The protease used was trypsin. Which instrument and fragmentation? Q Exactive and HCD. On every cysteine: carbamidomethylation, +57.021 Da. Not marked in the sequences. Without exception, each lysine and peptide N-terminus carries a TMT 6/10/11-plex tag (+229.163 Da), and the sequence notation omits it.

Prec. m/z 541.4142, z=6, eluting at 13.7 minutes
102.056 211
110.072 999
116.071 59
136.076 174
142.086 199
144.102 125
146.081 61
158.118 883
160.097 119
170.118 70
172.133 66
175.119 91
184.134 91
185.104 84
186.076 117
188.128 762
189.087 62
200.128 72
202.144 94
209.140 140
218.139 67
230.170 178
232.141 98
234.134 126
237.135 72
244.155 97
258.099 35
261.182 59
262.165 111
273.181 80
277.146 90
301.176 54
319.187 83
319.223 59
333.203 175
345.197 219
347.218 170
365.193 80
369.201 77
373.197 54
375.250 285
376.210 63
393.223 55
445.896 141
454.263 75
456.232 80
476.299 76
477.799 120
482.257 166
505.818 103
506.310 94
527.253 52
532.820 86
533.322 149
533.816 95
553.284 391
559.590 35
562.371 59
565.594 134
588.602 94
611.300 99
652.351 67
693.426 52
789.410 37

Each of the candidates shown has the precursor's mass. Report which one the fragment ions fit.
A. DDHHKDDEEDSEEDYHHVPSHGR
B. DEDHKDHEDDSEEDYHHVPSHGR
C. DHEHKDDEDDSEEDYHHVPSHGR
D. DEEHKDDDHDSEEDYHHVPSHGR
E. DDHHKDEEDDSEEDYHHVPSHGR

DHEHKDDEDDSEEDYHHVPSHGR, option C. b and y ions matched in the spectrum: 12 for A, 13 for B, 15 for C, 12 for D and 13 for E.

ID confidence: near certain
Fragment ions: {"E immonium": 102.056, "H immonium": 110.072, "Y immonium": 136.076, "y(1)": 175.119, "y(3)^2": 185.104, "cleaved tag": 230.170, "y(2)": 232.141, "y(5)^2": 277.146, "b(1)": 345.197, "y(3)": 369.201, "b(7)^3": 445.896, "a(2)": 454.263, "y(4)": 456.232, "b(2)": 482.257, "b(9)^3": 527.253, "y(5)": 553.284, "b(10)^3": 565.594, "b(3)": 611.300, "y(6)": 652.351, "y(7)": 789.410}